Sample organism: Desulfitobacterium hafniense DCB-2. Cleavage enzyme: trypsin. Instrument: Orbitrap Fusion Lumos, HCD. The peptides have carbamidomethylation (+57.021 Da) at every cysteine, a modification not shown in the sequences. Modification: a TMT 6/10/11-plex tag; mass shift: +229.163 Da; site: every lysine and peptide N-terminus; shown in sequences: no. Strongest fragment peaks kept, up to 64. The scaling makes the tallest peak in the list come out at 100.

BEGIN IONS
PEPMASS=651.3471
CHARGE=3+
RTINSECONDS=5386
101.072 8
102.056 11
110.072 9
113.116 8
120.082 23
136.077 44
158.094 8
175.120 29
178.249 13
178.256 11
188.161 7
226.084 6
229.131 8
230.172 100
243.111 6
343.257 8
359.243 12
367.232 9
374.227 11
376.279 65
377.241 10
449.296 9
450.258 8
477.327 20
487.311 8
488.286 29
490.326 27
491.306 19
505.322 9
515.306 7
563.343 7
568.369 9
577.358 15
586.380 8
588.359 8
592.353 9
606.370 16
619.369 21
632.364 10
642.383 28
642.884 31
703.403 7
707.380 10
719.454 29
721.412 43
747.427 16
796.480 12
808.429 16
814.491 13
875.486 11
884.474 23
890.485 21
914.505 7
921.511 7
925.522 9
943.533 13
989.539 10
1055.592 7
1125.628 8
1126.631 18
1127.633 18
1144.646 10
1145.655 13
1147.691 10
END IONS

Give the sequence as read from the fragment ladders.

Neutral mass 1951.019 Da (precursor m/z 651.3471, 3+).

y series (read from the C-terminus; start 19.018, water plus a proton):
y1 376.279: +357.261 = K(+229.16)
y2 491.306: +115.027 = D
y3 592.353: +101.047 = T
y4 707.380: +115.027 = D
y5 808.429: +101.049 = T
y6 921.511: +113.082 = L/I
From: last y ion; to: whole peptide (MH+); difference: 1030.52 = a stretch that the mass alone does not identify

Here is the b series, read from the N-terminus and starting from a proton (1.007):
b2 450.258: +449.251 = possibly G + Y, after taking off the terminal +229.16 (order not shown)
b3 563.343: +113.085 = L/I
b5 721.412: +158.069 = possibly A + S, or G + T (order not shown)
b6 884.474: +163.062 = Y

Given the precursor mass, the b ion at 884.474 and the y ion at 921.511 break bonds that are 147.05 apart: M(+15.99)

Together the steps give [449.251 Da]L[158.069 Da]YM(+15.99)LTDTDK, with each open stretch written as its mass. I and L are not distinguished.

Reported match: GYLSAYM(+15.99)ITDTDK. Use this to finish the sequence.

Gap 449.251 -> (+229.16)-GY (449.248)
Gap 158.069 -> SA (158.069)
Whole peptide: calculated 1951.001 Da, measured 1951.019.

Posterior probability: 99%
Peak annotations: 136.077 = immonium Y, 230.172 = tag ion, 376.279 = y_1, 450.258 = b_2, 491.306 = y_2, 563.343 = b_3, 592.353 = y_3, 632.364 = b_4-H2O, 703.403 = b_5-H2O, 707.380 = y_4, 721.412 = b_5, 808.429 = y_5, 884.474 = b_6, 921.511 = y_6